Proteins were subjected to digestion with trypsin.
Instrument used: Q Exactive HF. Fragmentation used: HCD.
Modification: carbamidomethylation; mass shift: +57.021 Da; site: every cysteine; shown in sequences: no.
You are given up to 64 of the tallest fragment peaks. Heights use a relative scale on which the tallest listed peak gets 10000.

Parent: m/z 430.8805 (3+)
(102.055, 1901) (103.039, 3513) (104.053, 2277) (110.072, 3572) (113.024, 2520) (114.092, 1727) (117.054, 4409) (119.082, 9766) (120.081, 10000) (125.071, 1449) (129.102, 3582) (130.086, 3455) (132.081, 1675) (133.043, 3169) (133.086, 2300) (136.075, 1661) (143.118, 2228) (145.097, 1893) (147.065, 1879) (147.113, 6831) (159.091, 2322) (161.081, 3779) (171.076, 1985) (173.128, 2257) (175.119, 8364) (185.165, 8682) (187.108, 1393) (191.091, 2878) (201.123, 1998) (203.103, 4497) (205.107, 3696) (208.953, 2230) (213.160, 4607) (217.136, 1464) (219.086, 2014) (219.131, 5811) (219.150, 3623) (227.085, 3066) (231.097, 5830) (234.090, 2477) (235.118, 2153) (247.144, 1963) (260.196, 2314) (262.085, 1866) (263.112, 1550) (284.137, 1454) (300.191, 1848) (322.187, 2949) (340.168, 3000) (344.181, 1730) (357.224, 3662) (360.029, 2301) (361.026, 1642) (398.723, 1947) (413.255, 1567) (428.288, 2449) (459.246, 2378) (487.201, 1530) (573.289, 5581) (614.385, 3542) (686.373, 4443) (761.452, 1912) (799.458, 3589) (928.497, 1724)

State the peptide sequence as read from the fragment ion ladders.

The neutral mass calculated from the precursor m/z 430.8805 and charge 3+ is 1289.620 Da.

y series (read from the C-terminus; start 19.018, water plus a proton):
y1 175.119: +156.101 = R
y2 322.187: +147.068 = F
y3 459.246: +137.059 = H
y4 573.289: +114.043 = N
y5 686.373: +113.084 = L/I
y6 799.458: +113.085 = L/I
y7 928.497: +129.039 = E
Last y -> MH+ (whole peptide): 362.13 = a gap, left open

These singly charged ions give only part of the sequence: {362.13}ELLNHFR. I and L are not distinguished.

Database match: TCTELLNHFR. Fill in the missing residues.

362.13 Da is TC[+57.0215]T, whose residues add up to 362.126.
Its calculated mass is 1289.619 Da, and the precursor gives 1289.620.

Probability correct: 0.99
Peak annotations: imm. F = 120.081; y1+ = 175.119; y4+ = 573.289; y5+ = 686.373; y6+ = 799.458; imm. H = 110.072; imm. C(cam) = 133.043; y2+ = 322.187; a2+ = 234.090; y3+ = 459.246; imm. E = 102.055; b2+ = 262.085; TEL internal = 344.181; y7+ = 928.497